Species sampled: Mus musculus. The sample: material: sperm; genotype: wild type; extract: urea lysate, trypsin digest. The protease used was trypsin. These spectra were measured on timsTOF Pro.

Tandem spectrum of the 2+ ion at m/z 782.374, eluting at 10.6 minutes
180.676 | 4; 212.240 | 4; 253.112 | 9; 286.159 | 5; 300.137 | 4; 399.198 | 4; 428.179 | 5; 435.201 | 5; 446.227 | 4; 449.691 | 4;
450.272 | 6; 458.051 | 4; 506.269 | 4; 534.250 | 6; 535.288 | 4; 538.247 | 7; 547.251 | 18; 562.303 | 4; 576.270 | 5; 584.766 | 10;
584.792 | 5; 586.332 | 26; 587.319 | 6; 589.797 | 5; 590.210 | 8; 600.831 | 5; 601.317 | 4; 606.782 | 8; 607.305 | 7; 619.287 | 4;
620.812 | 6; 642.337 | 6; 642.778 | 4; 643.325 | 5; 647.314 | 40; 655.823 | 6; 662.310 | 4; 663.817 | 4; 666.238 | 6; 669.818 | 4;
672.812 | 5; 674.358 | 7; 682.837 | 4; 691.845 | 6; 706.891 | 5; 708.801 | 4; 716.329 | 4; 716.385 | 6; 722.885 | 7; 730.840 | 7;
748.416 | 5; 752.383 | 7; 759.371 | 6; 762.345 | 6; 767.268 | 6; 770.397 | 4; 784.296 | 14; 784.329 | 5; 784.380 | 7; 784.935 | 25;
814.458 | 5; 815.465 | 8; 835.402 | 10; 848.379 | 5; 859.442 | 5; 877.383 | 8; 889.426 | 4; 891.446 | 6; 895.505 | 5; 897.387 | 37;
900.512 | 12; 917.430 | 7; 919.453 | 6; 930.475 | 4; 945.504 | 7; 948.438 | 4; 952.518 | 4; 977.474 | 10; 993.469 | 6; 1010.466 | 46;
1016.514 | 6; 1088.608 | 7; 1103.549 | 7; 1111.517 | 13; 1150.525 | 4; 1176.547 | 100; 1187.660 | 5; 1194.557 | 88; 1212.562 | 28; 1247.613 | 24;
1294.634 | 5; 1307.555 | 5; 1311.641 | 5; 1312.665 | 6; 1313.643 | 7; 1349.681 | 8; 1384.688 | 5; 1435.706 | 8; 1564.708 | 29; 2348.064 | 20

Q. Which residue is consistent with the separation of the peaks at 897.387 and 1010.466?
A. Observed difference: 113.079. Matching residue: leucine or isoleucine (L/I). Residue mass: 113.084.

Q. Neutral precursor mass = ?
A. In daltons, 1562.733, from (m/z − 1.00728) × 2.

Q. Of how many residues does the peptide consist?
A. Its length is 14 residues.

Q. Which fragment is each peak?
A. 784.296 [b7] | 897.387 [b8 +L] | 1010.466 [b9 +L] | 1111.517 [b10 +T] | 1212.562 [b11 +T] | 606.782 [b11²⁺] | 1311.641 [b12 +V] | 691.845 [b13²⁺ +A] | 767.268 [b7-NH3] | 547.251 [b10-H2O²⁺] | 1194.557 [b11-H2O] | 1294.634 [b12-NH3] | 647.314 [b12-H2O²⁺] | 682.837 [b13-H2O²⁺]

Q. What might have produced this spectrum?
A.
1. C(+57.02)VNSEHGLLTTVAY (prob. 98%)